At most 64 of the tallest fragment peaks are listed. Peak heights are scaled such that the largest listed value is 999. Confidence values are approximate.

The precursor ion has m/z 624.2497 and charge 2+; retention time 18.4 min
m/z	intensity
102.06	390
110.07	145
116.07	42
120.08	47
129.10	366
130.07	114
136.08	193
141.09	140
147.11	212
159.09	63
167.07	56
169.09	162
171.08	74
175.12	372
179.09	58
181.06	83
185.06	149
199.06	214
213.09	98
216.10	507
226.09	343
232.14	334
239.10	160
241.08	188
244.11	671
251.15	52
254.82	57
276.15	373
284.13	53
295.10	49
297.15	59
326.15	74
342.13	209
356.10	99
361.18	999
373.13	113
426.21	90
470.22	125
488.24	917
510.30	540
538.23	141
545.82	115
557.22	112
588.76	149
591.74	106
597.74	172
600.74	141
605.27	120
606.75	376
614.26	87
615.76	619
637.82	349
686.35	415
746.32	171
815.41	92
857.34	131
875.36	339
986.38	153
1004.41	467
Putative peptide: NEEEEEPDEK
Match confidence: 99%
Modifications: none | Precursor error: +0.9 ppm | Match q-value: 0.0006 | From protein: WW domain-binding protein 4 (WBP4, Q5F457) | Organism: Gallus gallus | Observed mass: 1246.485 Da
Peak annotations:
102.06 E immonium
147.11 y1
216.10 a2
276.15 y2
342.13 EPD internal
356.10 b3-NH3
373.13 b3
470.22 y4-H2O
488.24 y4
746.32 y6
857.34 y7-H2O
875.36 y7
986.38 y8-H2O
1004.41 y8

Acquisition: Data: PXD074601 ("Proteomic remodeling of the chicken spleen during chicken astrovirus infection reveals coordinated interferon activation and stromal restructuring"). The sample is from Gallus gallus. The sample: strain: specific-pathogen-free White Leghorn; material: spleen; time: 4 days post-infection. The sample was digested using trypsin. Measured on Q Exactive.